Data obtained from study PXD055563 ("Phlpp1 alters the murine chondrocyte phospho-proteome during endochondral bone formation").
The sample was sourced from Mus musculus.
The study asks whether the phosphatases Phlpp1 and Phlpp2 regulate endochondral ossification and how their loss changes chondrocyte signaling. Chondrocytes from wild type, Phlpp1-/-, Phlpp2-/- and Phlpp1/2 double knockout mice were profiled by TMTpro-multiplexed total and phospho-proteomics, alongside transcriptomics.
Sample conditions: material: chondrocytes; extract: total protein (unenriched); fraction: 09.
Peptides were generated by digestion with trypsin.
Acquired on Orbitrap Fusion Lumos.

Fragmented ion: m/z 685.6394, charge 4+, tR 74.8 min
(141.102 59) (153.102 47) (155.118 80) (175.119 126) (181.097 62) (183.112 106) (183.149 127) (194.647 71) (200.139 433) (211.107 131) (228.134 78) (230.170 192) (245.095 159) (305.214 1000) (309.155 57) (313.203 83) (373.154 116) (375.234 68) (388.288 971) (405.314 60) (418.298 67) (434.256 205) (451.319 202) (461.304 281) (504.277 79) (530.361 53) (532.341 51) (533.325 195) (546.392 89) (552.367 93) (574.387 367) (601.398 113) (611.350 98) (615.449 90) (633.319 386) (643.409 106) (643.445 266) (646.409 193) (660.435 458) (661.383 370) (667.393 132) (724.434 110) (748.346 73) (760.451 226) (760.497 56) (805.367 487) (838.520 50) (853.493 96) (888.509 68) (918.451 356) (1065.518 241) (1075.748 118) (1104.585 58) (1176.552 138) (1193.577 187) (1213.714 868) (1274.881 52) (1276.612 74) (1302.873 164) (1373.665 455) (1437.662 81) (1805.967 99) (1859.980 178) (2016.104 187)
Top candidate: NLK(tmtpro)PIK(tmtpro)PM(ox)QFLGDEETVR
Confidence in the match: 0.50
Competing matches: NLK(tmtpro)PIK(tmtpro)P(ox)MQFLGDEETVR 0.45
The site of the modification is ambiguous.
Protein match: Phosphoglycerate mutase 1 (Pgam1, Q9DBJ1)
Location: 223-240
Species: Mus musculus
Labelled peaks, taking the likeliest candidate: intact tag = 305.214 | y7 = 805.367 | b3 = 660.435 | y12-CH4SO = 1373.665 | a2 = 200.139 | y5 = 633.319 | y8 = 918.451 | internal LK(tmtpro)P = 643.445 | y9 = 1065.518 | y15-CH4SO = 2016.104 | y10 = 1193.577 | b6 = 1302.873 | y10-NH3 = 1176.552 | b2-NH3 = 211.107 | y1 = 175.119 | internal K(tmtpro)PIK(tmtpro) = 1075.748 | internal PM(ox)Q = 373.154 | b3-NH3 = 643.409 | y13-CH4SO = 1805.967 | y12 = 1437.662 | y4 = 504.277 | b2 = 228.134 | y11-CH4SO = 1276.612 | y6 = 748.346 | y3 = 375.234 | a6 = 1274.881